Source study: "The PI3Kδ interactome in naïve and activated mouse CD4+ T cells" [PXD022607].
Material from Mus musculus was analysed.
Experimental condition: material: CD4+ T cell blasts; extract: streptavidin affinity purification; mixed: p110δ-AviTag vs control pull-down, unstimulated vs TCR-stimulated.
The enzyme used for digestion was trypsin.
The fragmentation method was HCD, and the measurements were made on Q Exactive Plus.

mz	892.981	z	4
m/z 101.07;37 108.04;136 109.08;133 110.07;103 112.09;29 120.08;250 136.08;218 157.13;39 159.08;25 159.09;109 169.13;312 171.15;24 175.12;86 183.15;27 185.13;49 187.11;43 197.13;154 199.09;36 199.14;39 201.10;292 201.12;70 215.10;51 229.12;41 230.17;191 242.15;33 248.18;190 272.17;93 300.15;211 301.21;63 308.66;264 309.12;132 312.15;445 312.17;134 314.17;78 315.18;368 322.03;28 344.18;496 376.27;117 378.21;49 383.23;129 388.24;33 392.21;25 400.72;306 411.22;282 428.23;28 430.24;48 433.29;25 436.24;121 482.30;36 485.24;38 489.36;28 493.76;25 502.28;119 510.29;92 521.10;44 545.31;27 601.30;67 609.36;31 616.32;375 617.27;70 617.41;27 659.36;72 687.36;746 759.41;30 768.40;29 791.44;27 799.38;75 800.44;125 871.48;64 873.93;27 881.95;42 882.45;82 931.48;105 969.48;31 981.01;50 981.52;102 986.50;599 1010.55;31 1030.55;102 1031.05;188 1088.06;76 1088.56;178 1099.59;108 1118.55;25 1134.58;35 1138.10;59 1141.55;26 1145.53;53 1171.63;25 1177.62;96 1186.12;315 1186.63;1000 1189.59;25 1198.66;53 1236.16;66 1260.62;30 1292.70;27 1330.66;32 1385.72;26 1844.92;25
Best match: [TMT6plex]-ASNNALADLVPVDVVVNTSLAAAWYSGVNRPR - very high
Theoretical neutral mass: 3567.9001 Da; Matched intensity: 48%; Backbone bonds with an ion: 18 of 31; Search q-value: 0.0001; Source protein: Fatty acyl-CoA reductase 1 (Far1, Q922J9); Species: Mus musculus; Observed mass: 3567.895 Da; Stretches of unproven order: P11-V12, N17-A23, W24-R30
Marked peaks:
175.12	y1+
272.17	y2+
1134.58	y9+
881.95	y16++
931.48	y17++
981.01	y18++
1030.55	y19++
1088.06	y20++
1186.12	y22++
301.21	b1+
388.24	b2+
502.28	b3+
616.32	b4+
687.36	b5+
800.44	b6+
871.48	b7+
986.50	b8+
1099.59	b9+
1198.66	b10+
768.40	y7-NH3+
1330.66	y12-NH3+
1844.92	y17-NH3+
1177.62	y22-NH3++
969.48	b8-NH3+
659.36	a5+
300.15	LAD internal
312.15	PVD internal
314.17	VDV internal
411.22	VPVD internal
510.29	PVDVV internal
609.36	PVDVVV internal
112.09	imm R-NH3
136.08	imm Y
159.09	imm W
230.17	whole tag
882.45	y16++ isotope
981.52	y18++ isotope
1031.05	y19++ isotope
1088.56	y20++ isotope